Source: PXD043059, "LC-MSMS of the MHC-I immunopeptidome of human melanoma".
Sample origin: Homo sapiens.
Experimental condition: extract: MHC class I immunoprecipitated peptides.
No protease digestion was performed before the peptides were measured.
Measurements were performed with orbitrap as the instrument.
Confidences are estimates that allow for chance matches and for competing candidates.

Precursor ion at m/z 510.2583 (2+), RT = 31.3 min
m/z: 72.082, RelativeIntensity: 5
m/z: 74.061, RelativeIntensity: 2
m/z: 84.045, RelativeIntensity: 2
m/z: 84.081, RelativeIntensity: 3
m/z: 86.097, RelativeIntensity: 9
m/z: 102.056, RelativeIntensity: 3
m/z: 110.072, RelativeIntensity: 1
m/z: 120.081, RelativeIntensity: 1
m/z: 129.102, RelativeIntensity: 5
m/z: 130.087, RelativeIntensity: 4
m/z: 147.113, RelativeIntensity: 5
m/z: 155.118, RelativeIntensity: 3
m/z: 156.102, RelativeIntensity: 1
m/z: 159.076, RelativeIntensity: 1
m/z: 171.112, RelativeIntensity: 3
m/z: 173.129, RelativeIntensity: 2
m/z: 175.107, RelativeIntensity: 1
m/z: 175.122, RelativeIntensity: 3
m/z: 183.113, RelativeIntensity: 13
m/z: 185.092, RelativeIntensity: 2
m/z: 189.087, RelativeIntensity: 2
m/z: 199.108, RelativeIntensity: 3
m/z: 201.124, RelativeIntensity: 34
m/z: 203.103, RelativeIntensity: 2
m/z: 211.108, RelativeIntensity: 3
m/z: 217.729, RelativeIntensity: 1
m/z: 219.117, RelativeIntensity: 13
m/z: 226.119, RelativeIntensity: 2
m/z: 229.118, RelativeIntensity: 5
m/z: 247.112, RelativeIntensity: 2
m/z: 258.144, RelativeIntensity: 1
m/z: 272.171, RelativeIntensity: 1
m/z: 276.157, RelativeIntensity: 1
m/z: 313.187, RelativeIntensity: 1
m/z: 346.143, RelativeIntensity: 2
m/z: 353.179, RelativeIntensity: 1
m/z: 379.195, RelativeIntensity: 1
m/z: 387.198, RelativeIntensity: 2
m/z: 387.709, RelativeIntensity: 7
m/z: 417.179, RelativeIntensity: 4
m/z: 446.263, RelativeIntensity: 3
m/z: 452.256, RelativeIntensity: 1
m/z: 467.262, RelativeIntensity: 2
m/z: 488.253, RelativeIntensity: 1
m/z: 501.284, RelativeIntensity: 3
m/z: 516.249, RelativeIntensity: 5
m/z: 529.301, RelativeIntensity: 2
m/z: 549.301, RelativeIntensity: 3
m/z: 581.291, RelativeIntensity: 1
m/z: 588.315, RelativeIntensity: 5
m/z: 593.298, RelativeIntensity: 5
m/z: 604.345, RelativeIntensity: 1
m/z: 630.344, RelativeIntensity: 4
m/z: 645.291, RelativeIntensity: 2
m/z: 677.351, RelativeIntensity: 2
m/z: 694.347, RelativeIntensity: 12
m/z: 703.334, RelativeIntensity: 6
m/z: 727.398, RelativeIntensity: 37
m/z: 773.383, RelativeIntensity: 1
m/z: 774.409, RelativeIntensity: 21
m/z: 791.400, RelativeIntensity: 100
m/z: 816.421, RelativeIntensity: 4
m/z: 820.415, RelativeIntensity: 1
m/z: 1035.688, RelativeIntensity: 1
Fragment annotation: 791.400: y(7); 727.398: y(7)-CH4SO; 201.124: a(2); 694.347: y(6); 593.298: y(5); 72.082: imm V; 229.118: b(2); 129.102: y(1)-H2O; 516.249: int(PTM[Oxidation]AV); 147.113: y(1); 130.087: y(1)-NH3; 630.344: y(6)-CH4SO; 417.179: int(PTM[Oxidation]A); 211.108: b(2)-H2O; 446.263: y(4); 199.108: int(PT); 102.056: a(1); 84.081: imm K-NH3; 171.112: int(AV); 645.291: b(6); 529.301: y(5)-CH4SO; 387.198: y(7)-H2O 2+; 74.061: imm T; 84.045: imm E-H2O; 346.143: int(PTM[Oxidation]); 276.157: y(2); 773.383: y(7)-H2O; 581.291: b(6)-CH4SO; 258.144: y(2)-H2O
Sequence: EVPTM[Oxidation]AVEK
P(correct): 99%
Modified residues: oxidation on M5
Molecular formula: C43H74N10O16S
Monoisotopic mass: 1018.5005 Da
Matched intensity: 68%
Backbone bonds with an ion: 7 of 8
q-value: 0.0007
Organism: Homo sapiens
Neutral mass: 1018.502 Da
Residues the ladder does not order: E1-V2